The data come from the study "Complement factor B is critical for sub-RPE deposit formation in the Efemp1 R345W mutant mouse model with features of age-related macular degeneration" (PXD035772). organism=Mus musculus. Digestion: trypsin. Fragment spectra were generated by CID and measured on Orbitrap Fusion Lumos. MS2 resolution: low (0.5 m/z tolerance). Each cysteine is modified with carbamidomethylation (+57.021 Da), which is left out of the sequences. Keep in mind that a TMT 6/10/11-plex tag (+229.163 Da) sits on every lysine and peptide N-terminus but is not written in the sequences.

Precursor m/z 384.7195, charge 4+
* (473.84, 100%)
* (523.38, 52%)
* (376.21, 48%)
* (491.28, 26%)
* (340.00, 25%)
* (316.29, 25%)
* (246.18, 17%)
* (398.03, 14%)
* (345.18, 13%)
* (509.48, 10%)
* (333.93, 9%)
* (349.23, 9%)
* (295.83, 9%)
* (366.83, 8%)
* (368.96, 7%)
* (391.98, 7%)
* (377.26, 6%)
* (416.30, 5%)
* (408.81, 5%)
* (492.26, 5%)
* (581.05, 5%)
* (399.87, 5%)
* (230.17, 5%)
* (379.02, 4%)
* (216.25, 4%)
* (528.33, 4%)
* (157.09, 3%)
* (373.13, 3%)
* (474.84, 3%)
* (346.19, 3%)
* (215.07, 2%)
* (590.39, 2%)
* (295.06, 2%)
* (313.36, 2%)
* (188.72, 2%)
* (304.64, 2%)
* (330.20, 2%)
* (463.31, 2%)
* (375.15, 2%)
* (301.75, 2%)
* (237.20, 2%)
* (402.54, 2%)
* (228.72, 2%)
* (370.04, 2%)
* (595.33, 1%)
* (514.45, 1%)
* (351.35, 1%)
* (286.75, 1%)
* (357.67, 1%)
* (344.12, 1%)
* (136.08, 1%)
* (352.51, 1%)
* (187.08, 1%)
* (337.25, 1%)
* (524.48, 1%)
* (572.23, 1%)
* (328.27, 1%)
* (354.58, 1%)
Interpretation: DLHHVDVDK
Assignment confidence: 0.99
Not ruled out: none found
PTMs: only the fixed ones; Elemental formula: C62[13C]8H112N16[15N]2O20; Calculated monoisotopic mass: 1534.8509 Da; Precursor error: -1.3 ppm; Share of listed intensity explained: 70%; Backbone bonds with an ion: 6 of 8; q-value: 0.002; Taxon: Mus musculus; Measured neutral mass: 1534.849 Da
Ion assignments: 246.18 = y2²⁺; 295.83 = y3²⁺; 316.29 = b6³⁺; 345.18 = b1; 349.23 = b7³⁺; 366.83 = b4²⁺; 376.21 = y1; 377.26 = y1 isotope; 398.03 = y8³⁺; 416.30 = b5²⁺; 473.84 = b6²⁺; 491.28 = y2; 492.26 = y2 isotope; 523.38 = b7²⁺; 590.39 = y3